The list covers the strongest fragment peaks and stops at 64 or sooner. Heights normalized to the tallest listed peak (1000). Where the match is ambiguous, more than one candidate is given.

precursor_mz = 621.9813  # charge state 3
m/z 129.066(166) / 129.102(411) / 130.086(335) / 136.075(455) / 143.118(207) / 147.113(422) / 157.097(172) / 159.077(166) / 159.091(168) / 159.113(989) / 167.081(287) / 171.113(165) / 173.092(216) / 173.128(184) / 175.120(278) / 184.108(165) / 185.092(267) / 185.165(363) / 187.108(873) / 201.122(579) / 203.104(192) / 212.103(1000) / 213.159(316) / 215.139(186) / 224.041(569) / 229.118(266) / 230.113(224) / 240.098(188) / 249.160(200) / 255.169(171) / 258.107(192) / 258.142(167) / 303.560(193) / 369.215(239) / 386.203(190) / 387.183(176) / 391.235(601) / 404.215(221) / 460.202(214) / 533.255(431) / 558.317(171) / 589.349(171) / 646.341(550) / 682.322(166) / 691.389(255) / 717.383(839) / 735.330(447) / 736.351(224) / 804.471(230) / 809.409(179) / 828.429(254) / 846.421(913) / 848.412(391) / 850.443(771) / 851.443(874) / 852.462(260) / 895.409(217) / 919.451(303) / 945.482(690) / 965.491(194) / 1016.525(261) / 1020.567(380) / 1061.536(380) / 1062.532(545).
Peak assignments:
846.421,y7
717.383,y6
945.482,y8
646.341,y5
735.330,b6
533.255,y4
147.113,y1
129.102,y1-H2O
848.412,b7
130.086,y1-NH3
919.451,b8
185.092,b2-H2O
1016.525,y9
404.215,y3
460.202,b4
203.104,b2
386.203,y3-H2O
387.183,y3-NH3
258.142,y2-H2O
Candidate sequences:
1. TTEQFQLAVEALEQEK [confident]
PTMs: none | Elemental formula: C81H130N20O30 | Calculated monoisotopic mass: 1862.9262 Da | Matched intensity: 33% | Protein match: Nestin (NES, A0AAA9SDR8) | Organism: Bos taurus | Measured neutral mass: 1862.922 Da

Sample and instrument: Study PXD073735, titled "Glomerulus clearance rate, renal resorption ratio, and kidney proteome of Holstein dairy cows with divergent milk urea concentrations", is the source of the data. Derived from Bos taurus. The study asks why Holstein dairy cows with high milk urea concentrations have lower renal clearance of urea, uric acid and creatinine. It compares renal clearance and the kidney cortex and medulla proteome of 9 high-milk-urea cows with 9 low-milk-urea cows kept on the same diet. The sample: strain: German Holstein; material: kidney cortex and medulla; medium: total mixed ration, 15% crude protein. The peptides result from digestion with trypsin. Run on Q Exactive HF.